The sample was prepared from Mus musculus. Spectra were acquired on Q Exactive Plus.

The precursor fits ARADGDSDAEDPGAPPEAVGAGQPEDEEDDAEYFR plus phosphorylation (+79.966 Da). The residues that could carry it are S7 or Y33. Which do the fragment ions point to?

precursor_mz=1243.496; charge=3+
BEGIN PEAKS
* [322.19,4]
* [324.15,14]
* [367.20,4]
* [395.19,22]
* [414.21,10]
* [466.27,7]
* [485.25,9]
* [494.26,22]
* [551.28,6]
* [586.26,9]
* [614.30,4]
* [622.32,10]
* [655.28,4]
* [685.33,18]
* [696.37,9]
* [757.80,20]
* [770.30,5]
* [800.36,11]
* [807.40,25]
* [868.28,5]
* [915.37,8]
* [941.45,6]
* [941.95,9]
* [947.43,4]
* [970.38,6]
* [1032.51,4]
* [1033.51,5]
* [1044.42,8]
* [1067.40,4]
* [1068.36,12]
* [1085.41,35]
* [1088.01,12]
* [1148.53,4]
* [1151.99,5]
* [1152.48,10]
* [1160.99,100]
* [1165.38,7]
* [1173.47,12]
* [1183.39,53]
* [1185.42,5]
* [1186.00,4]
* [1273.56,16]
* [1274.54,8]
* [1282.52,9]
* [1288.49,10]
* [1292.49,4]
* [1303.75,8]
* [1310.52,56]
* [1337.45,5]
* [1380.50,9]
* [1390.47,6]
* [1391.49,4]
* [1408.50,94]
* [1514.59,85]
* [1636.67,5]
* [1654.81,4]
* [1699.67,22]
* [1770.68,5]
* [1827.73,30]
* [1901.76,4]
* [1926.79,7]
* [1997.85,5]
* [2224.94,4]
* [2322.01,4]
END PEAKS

The modification sits at S7, so the peptide is ARADGDS[Phospho]DAEDPGAPPEAVGAGQPEDEEDDAEYFR. Checked against y21^2 at 1160.99, b14 at 1408.50 and y12 at 1514.59: S7 fits, no fit for Y33.

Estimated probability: 99%
Fragment matches: 322.19: y2; 485.25: y3; 614.30: y4; 685.33: y5; 800.36: y6; 915.37: y7; 1044.42: y8; 1173.47: y9; 1288.49: y10; 1514.59: y12; 757.80: y12^2; 1699.67: y14; 1827.73: y16; 1926.79: y17; 1997.85: y18; 1160.99: y21^2; 1273.56: y24^2; 414.21: b4; 586.26: b6; 868.28: b8; 1068.36: b10; 1183.39: b11; 1337.45: b13; 1408.50: b14; 1901.76: b19; 1151.99: y21-H2O^2; 1152.48: y21-NH3^2; 655.28: b7-H3PO4; 770.30: b8-H3PO4; 970.38: b10-H3PO4; 1085.41: b11-H3PO4; 1165.38: b11-H2O; 1310.52: b14-H3PO4; 1380.50: a14; 324.15: PPE internal; 395.19: APPE internal; 494.26: PPEAV internal; 551.28: PPEAVG internal